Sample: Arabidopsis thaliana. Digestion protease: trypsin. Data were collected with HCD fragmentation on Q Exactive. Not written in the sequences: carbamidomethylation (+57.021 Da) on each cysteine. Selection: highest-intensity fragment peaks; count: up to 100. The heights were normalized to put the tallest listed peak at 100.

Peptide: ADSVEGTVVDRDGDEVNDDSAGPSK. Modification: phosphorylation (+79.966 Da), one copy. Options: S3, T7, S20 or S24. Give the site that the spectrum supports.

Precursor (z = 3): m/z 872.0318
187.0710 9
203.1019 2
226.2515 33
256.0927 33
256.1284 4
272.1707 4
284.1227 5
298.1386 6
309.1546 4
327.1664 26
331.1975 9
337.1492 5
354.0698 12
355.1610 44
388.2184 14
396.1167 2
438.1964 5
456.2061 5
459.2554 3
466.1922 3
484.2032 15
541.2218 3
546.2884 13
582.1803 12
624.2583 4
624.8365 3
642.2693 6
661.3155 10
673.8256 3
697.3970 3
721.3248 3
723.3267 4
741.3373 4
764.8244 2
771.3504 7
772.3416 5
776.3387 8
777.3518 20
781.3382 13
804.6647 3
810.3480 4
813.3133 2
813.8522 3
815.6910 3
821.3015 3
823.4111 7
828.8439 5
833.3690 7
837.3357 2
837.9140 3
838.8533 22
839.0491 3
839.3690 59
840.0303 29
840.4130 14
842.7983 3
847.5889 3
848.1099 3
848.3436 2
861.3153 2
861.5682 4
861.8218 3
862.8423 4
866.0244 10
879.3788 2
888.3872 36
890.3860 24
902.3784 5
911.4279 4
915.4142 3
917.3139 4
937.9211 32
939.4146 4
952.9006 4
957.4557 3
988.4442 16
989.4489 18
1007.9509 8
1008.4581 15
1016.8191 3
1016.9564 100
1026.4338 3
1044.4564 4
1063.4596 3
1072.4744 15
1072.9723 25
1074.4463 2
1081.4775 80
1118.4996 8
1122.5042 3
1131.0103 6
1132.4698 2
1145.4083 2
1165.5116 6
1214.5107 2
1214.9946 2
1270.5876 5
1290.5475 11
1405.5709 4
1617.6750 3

S3 is the modified position, so the peptide reads ADS(ph)VEGTVVDRDGDEVNDDSAGPSK. Looking at y19^2 at 988.4442, y20^2 at 1016.9564 and y21^2 at 1081.4775, the match is with S3, not with T7. There is a fit between y17^2 at 888.3872, y20^2 at 1016.9564 and y21^2 at 1081.4775 and S3, and none between y17^2 at 888.3872, y20^2 at 1016.9564 and y21^2 at 1081.4775 and S20. Supporting ion data: y17^2 at 888.3872, y20^2 at 1016.9564 and y21^2 at 1081.4775. Fit: S3, not S24.

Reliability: 99%
Annotation:
1016.9564	y20^2
1081.4775	y21^2
839.3690	p-H3PO4^3
355.1610	b4-H3PO4
888.3872	y17^2
256.0927	b3-H3PO4
937.9211	y18^2
1072.9723	y21-NH3^2
890.3860	y9
838.8533	y16^2
989.4489	y10
988.4442	y19^2
1072.4744	y21-H2O^2
484.2032	b5-H3PO4
1008.4581	y20-H2O^2 M+1
388.2184	y4
840.4130	b9-H3PO4
546.2884	y6
781.3382	y15^2
582.1803	b5
354.0698	b3
1290.5475	y13
661.3155	y7
866.0244	p-H2O^3
331.1975	y3
187.0710	b2
1118.4996	y11
1007.9509	y20-H2O^2
776.3387	y8
1131.0103	y22^2
1165.5116	y23-H3PO4^2
642.2693	b7-H3PO4
772.3416	y15-H2O^2
1405.5709	y14
741.3373	b8-H3PO4
541.2218	b6-H3PO4
459.2554	y5
821.3015	b8-H2O
1122.5042	y22-NH3^2
1214.5107	y23^2
879.3788	y17-H2O^2
813.3133	b15^2
396.1167	internal-S(ph)VE